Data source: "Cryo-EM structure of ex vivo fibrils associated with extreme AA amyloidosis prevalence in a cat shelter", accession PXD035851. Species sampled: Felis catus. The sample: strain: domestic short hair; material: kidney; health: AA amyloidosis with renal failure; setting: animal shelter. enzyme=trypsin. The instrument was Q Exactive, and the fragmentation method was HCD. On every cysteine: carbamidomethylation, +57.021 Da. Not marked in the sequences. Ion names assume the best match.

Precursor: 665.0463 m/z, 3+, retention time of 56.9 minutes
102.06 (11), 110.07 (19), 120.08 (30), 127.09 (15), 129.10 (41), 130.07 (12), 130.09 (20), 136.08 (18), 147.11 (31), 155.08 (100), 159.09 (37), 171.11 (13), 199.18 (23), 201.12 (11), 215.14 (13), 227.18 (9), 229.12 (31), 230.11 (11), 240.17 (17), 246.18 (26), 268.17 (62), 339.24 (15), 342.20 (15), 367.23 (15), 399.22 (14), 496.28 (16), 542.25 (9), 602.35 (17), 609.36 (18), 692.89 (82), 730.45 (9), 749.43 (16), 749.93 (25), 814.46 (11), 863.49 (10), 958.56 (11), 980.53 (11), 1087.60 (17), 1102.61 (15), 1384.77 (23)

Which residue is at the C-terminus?
Lysine, i.e. K.

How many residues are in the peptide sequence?
Peptide length = 18 residues.

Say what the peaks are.
y1 147.11, y2 246.18, y5 602.35, y6 730.45, y8 958.56, y9 1087.60, y12 1384.77, y12^2 692.89, y13^2 749.43, y15^2 863.49, b2 155.08, b3 268.17, b4 367.23, b5 496.28, b6 609.36, y1-H2O 129.10, y1-NH3 130.09, a2 127.09, a3 240.17, a4 339.24, int(GI) 171.11, int(TV) 201.12, int(VE) 229.12, int(IVE) 342.20, int(GIVE) 399.22, int(PTVED) 542.25, imm. E 102.06, y13^2 iso1 749.93

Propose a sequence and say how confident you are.
#1 PGIVELPTVEDLKVQEVK - 99%

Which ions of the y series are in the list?
y1, y2, y5, y6, y8, y9, y12, y13 and y15.

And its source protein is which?
NADH dehydrogenase [ubiquinone] 1 alpha subcomplex subunit 8 (NDUFA8, A0ABI7XNX8), residues 99 to 116.

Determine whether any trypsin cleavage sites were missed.
Yes, 1: after K13.

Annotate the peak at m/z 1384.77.
The ion y12 accounts for m/z 1384.77: the last 12 residues (PTVEDLKVQEVK), charge 1+.